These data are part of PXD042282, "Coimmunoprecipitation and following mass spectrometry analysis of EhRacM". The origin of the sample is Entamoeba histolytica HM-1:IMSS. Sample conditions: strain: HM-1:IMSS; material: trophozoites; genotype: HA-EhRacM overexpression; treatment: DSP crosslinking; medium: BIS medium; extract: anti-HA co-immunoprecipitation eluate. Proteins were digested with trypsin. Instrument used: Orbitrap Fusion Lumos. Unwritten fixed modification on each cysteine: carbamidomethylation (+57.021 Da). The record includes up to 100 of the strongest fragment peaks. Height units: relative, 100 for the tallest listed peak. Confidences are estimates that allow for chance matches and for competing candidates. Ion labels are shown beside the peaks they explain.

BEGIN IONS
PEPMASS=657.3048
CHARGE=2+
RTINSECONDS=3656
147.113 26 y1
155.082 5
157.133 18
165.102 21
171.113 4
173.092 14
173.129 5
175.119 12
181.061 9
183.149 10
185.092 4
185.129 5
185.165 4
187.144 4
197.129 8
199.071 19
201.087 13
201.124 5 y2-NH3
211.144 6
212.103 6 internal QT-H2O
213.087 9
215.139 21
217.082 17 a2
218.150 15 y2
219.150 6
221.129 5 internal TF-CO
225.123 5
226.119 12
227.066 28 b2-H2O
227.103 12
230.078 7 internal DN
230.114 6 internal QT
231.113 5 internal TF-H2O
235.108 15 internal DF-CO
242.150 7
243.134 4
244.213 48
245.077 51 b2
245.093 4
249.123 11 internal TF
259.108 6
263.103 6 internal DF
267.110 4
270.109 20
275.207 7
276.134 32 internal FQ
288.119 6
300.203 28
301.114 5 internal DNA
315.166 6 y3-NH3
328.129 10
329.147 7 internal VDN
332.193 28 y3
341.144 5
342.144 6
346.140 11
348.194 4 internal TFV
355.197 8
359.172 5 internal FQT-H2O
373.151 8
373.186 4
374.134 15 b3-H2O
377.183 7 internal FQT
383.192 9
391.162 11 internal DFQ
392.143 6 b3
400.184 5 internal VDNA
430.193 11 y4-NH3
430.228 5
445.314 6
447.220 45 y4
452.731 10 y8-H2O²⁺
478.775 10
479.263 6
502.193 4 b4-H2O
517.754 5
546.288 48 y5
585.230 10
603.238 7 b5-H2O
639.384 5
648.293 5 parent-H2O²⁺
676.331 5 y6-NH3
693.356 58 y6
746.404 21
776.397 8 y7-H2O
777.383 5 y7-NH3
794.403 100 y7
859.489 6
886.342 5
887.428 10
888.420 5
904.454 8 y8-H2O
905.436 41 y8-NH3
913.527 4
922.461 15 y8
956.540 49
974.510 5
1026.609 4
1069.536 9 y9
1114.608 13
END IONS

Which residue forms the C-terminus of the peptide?
K, that is, lysine.

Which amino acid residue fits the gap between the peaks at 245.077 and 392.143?
A residue mass of 147.068, that of phenylalanine (F), matches the observed gap of 147.066.

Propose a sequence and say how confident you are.
EDFQTFVDNAK - 99%

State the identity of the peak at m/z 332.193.
m/z 332.193 = y3; the last 3 residues (NAK), charge 1+.

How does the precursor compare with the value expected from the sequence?
The theoretical value, m/z 657.3040, yields a relative error of +1.1 ppm.

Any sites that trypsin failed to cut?
None.